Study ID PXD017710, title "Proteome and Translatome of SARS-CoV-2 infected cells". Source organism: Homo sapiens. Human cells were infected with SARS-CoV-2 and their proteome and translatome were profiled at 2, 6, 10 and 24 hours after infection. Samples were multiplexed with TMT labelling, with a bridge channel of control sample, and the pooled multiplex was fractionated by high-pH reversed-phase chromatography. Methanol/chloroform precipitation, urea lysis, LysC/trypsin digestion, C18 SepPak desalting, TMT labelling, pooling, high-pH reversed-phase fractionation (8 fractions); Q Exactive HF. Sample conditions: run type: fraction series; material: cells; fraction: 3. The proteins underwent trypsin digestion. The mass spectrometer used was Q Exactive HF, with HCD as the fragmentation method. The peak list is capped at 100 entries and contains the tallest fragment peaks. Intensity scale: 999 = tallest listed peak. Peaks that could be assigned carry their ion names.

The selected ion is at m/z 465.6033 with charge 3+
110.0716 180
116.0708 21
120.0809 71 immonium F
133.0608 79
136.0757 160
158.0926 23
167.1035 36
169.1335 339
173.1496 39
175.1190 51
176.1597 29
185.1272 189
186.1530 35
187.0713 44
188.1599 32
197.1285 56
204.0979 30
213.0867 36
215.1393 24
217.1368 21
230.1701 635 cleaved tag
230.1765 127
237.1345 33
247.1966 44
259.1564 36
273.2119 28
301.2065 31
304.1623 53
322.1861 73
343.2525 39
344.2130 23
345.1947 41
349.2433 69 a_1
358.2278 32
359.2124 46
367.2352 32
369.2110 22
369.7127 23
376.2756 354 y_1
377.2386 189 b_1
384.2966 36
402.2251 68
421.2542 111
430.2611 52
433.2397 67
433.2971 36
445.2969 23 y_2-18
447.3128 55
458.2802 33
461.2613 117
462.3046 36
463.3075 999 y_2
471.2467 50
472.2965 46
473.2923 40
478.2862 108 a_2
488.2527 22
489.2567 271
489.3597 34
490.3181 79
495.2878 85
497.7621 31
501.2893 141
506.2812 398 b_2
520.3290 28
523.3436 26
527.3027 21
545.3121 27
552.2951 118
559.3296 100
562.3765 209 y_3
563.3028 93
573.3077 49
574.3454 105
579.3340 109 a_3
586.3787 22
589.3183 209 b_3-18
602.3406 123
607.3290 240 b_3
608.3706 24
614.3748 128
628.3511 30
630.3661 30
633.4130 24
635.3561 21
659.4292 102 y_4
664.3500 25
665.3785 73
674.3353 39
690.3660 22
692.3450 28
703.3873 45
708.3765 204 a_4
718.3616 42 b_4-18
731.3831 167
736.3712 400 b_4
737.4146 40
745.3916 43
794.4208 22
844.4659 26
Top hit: (tmt)-FETEPVSK(tmt) - 99%
PTMs: a TMT 6/10/11-plex tag on the N-terminus and a TMT 6/10/11-plex tag on K8; Chemical formula: C58[13C]8H105N11[15N]2O19; Calculated monoisotopic mass: 1393.7859 Da; Species: Homo sapiens